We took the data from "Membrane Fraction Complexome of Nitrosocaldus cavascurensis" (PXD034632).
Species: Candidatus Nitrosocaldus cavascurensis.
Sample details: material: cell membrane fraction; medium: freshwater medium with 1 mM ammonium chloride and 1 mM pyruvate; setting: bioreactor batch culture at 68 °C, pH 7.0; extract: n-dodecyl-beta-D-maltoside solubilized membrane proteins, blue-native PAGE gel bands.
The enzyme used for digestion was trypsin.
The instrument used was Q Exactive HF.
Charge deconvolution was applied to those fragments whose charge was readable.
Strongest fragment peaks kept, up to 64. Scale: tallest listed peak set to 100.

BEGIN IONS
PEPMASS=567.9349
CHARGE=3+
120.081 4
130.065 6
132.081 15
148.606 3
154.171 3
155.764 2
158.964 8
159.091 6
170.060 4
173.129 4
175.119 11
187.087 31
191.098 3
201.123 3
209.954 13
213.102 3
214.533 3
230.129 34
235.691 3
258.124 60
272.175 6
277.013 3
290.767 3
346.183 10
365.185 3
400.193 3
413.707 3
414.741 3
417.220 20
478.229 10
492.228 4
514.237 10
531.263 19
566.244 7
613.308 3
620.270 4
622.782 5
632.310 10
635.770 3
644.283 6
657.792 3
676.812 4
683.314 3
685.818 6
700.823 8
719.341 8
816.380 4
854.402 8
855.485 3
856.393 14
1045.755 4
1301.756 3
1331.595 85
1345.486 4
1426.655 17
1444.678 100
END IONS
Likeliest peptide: AWISLFNESTNAGNR plus a sodium ion in place of a proton (+21.982 Da), site not determined, probability 90%
Protein: Ammonia monooxygenase subunit B (amoB, A0A2I7UGI0); Position in protein: 100-114; Species: Candidatus Nitrosocaldus; Precursor neutral mass: 1700.783 Da
Peak labels:
m/z 1444.678: y_13
m/z 1331.595: y_12
m/z 258.124: b_2
m/z 230.129: a_2
m/z 417.220: y_4
m/z 531.263: y_5
m/z 175.119: y_1
m/z 514.237: y_5-17
m/z 632.310: y_6
m/z 346.183: y_3
m/z 719.341: y_7
m/z 566.244: y_10^2
m/z 159.091: immonium W
m/z 622.782: y_11^2
m/z 120.081: immonium F
m/z 173.129: int IS-28
m/z 201.123: int IS
m/z 657.792: y_12-17^2
m/z 400.193: y_4-17